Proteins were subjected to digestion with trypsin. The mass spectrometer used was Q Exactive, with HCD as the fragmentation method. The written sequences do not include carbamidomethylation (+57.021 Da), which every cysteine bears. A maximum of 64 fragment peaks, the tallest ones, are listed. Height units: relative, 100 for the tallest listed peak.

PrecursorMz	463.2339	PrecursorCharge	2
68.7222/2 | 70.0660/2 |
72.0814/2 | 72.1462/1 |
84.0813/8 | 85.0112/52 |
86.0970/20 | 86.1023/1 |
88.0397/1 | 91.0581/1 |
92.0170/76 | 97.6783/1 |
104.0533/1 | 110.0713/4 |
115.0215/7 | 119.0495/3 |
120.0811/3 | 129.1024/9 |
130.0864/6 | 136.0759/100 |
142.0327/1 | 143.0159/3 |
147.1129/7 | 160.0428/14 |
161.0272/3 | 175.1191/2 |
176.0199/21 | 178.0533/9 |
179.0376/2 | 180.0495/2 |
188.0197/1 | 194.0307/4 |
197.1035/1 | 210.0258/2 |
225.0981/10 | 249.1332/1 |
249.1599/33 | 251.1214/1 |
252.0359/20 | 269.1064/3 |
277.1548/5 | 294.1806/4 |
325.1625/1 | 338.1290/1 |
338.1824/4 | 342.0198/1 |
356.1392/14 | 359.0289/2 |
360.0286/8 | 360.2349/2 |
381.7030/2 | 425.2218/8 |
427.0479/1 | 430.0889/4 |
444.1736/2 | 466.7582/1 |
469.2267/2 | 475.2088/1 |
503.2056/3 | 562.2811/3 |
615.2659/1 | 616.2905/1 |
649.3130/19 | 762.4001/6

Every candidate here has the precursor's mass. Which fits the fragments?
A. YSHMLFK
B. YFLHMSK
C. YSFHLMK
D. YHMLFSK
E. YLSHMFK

YLSHMFK, choice E. Matching the b and y ions to the spectrum gives 5 for A, 3 for B, 4 for C, 3 for D and 9 for E.

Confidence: 99%
Peak identities:
136.08: imm. Y
249.16: a2
86.10: imm. L/I
649.31: y5
356.14: int(SHM)
225.10: int(SH)
129.10: y1-H2O
84.08: imm. K-NH3
425.22: y3
147.11: y1
130.09: y1-NH3
762.40: y6
277.15: b2
294.18: y2
110.07: imm. H
338.18: int(LSH)
503.21: int(SHMF)
269.11: int(HM)
562.28: y4
120.08: imm. F
381.70: y6++
469.23: int(LSHM)
197.10: int(SH-CO)
104.05: imm. M
325.16: y5++
338.13: int(SHM-H2O)